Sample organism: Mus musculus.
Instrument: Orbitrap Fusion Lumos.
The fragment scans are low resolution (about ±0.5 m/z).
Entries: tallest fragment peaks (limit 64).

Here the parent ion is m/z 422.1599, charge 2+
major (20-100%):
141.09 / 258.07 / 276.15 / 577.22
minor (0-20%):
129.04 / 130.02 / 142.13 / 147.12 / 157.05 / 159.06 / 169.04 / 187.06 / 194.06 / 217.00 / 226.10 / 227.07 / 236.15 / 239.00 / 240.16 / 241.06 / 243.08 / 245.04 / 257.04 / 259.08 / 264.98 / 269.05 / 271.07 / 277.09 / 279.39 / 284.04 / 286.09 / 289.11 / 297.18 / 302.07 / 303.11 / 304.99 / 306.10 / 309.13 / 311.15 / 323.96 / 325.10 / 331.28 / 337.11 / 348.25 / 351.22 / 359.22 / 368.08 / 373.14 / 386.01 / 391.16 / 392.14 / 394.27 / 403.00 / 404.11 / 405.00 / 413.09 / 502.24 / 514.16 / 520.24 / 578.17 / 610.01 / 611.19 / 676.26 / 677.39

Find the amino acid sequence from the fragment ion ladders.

The precursor m/z of 422.1599 at charge 2+ translates to a neutral mass of 842.305 Da.

Here is the y series, read from the C-terminus and starting from water plus a proton (19.018):
y1 147.12: +128.10 = K/Q
y2 276.15: +129.03 = E
y3 391.16: +115.01 = D
y4 520.24: +129.08 = E
y5 577.22: +56.98 = G
y6 676.26: +99.04 = V
Whole peptide (MH+) minus the last y ion: 167.05 = a gap, not read here

Result: [gap 167.05]VGEDE(K/Q), incomplete where a mass is shown.

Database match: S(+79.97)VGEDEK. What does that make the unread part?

- S(+79.97): calculated 166.998, observed 167.05
Its calculated mass is 842.306 Da, and the precursor gives 842.305.

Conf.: confident, 99%
Marked peaks:
m/z 147.12: y1
m/z 276.15: y2
m/z 391.16: y3
m/z 520.24: y4
m/z 577.22: y5
m/z 676.26: y6
m/z 129.04: y1-18
m/z 258.07: y2-18
m/z 373.14: y3-18
m/z 502.24: y4-18
m/z 169.04: b2-98
m/z 226.10: b3-98
m/z 239.00: a2
m/z 392.14: y3 13C
m/z 578.17: y5 13C
m/z 677.39: y6 13C